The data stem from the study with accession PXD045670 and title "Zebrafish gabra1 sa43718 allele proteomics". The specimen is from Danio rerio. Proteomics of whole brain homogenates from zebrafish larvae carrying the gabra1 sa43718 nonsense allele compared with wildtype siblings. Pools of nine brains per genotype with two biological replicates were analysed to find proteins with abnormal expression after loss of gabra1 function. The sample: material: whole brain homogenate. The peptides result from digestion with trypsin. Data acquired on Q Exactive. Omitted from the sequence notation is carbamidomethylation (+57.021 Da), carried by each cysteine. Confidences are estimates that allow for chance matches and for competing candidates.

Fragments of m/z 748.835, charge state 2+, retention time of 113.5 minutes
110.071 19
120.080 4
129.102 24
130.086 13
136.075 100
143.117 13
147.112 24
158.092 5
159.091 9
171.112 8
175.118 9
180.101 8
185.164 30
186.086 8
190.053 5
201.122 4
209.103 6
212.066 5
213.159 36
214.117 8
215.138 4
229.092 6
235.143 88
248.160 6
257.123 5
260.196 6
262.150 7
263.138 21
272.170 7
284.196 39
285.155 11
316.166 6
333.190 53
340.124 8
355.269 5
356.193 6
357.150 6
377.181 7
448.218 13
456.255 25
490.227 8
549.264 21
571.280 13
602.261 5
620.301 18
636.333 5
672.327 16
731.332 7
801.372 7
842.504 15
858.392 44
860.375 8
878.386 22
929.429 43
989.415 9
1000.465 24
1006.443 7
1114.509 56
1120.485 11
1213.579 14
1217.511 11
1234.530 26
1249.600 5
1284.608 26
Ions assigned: y1-H2O = 129.102, y1-NH3 = 130.086, Y immonium = 136.075, y1 = 147.112, W immonium = 159.091, int VN = 214.117, int NN = 229.092, a2 = 235.143, b2 = 263.138, y2-NH3 = 316.166, y2 = 333.190, int NNQ = 357.150, b3 = 377.181, y3 = 448.218, y4 = 549.264, y5 = 620.301, y6-H2O = 731.332, y7-H2O = 860.375, y7 = 878.386, y8-NH3 = 989.415, y8 = 1006.443, y9 = 1120.485, y10-NH3 = 1217.511, y10 = 1234.530
Proposed peptide: YVNNQEEATDWK (prob. 0.99)
Molecular formula: C65H93N17O24 | Calculated monoisotopic mass: 1495.6579 Da | Backbone bonds with an ion: 9 of 11 | Protein match: NADH dehydrogenase [ubiquinone] iron-sulfur protein 8, mitochondrial (ndufs8a, Q6P0T0) | Residues: 38-49 | Protein's organism: Danio rerio | Measured neutral mass: 1495.655 Da
Likely also present: IVAVNAAGESEPSPR, charge 2, m/z 748.89; its peaks: y1 = 175.118, b2 = 213.159, y2 = 272.170, b3 = 284.196, y4 = 456.255, y6 = 672.327, y7 = 801.372, y8 = 858.392, y9 = 929.429, y10 = 1000.465, y11 = 1114.509, y12 = 1213.579, y13 = 1284.608